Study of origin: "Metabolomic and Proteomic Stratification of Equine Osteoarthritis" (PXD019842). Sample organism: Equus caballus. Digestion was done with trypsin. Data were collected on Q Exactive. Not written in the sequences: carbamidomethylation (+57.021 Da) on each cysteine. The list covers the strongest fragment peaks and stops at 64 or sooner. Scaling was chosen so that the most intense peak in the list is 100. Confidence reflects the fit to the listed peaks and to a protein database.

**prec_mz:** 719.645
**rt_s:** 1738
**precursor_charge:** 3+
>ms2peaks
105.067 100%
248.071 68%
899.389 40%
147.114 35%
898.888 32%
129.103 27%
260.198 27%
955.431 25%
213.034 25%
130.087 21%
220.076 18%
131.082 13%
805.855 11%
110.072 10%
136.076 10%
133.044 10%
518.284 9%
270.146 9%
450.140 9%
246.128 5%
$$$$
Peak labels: 147.114: y1, 260.198: y2, 518.284: y4, 805.855: y13²⁺, 898.888: y15²⁺, 955.431: y16²⁺, 248.071: b2, 129.103: y1-H2O, 130.087: y1-NH3, 220.076: a2, 133.044: C(cam) immonium, 899.389: y15²⁺+i
Interpretation: SCIGETSESRQCEDEELK
Est. probability: 90%
Runners-up: none in contention
Chemical formula: C83H137N25O38S2
Explained intensity: 64%
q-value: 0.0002
From protein: Complement component C7 (C7, A0A9L0TLN0)
Neutral mass: 2155.913 Da
Order not shown by the fragments: S1-C2, G4-E5, T6-D14